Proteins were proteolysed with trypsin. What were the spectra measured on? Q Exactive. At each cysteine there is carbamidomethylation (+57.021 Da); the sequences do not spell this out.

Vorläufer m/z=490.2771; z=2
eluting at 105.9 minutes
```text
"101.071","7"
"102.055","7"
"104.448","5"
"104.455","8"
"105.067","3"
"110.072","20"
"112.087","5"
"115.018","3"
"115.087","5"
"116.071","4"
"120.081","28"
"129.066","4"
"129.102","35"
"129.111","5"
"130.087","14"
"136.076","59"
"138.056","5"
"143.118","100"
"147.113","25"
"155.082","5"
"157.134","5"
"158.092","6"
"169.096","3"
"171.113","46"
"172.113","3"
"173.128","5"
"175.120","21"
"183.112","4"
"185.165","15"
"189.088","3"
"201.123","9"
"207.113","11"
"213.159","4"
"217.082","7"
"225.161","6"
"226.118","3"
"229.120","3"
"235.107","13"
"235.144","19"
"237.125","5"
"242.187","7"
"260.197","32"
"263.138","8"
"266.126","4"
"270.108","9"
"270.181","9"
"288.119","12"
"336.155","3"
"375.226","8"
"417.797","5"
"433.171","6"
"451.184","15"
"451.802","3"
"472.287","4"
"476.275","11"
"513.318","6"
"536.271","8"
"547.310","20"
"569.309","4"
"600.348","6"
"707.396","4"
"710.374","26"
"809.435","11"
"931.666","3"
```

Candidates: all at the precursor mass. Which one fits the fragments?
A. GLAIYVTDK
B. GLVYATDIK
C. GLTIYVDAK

It is B, GLVYATDIK.

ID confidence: 99%
What each peak is: 147.11 -> y1, 260.20 -> y2, 375.23 -> y3, 476.28 -> y4, 547.31 -> y5, 710.37 -> y6, 809.44 -> y7, 171.11 -> b2, 270.18 -> b3, 129.10 -> y1-H2O, 130.09 -> y1-NH3, 143.12 -> a2, 242.19 -> a3, 185.17 -> internal LV-CO, 189.09 -> internal TD-CO, 201.12 -> internal DI-CO, 207.11 -> internal YA-CO, 213.16 -> internal LV, 217.08 -> internal TD, 229.12 -> internal DI, 235.11 -> internal YA, 235.14 -> internal VY-CO, 263.14 -> internal VY, 270.11 -> internal ATD-H2O, 288.12 -> internal ATD, 336.16 -> internal YAT, 451.18 -> internal YATD, 136.08 -> imm(Y)